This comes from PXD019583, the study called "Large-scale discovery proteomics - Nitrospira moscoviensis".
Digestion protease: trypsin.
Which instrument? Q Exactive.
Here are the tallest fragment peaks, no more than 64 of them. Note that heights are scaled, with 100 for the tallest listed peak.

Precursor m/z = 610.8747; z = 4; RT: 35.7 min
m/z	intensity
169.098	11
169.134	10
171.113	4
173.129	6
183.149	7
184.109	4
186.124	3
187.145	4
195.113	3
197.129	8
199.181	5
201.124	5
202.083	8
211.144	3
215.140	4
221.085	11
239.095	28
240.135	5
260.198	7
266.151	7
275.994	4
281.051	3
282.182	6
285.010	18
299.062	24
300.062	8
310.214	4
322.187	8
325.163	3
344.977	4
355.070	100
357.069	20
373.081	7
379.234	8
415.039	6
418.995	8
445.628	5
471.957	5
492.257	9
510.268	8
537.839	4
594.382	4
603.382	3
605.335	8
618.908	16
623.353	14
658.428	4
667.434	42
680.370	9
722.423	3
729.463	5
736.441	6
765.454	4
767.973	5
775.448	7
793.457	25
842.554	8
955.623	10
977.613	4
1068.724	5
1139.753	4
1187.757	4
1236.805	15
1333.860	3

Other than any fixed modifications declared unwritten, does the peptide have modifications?
No modification to report.

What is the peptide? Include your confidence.
IAHSTLLGLSNPPAILLARELIK (firm, 99%)

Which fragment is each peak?
y3 2+ 187.145 | y2 260.198 | internal-PPA 266.151 | internal-PAI 282.182 | b3 322.187 | internal-PPAI 379.234 | b5-H2O 492.257 | b5 510.268 | b6-H2O 605.335 | y11 2+ 618.908 | b6 623.353 | y5 658.428 | y12 2+ 667.434 | y6 729.463 | b7 736.441 | b22 3+ 765.454 | y14 2+ 767.973 | b8-H2O 775.448 | b8 793.457 | y7 842.554 | y8 955.623 | y9 1068.724 | y10 1139.753 | y11 1236.805 | y12 1333.860

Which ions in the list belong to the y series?
y2, y3, y5, y6, y7, y8, y9, y10, y11, y12 and y14.

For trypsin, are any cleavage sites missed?
The chain stayed uncut after R19, which makes 1.

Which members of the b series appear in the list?
b3, b5, b6, b7, b8 and b22.

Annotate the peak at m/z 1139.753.
Identity of m/z 1139.753: y10 - the last 10 residues (AILLARELIK), charge 1+.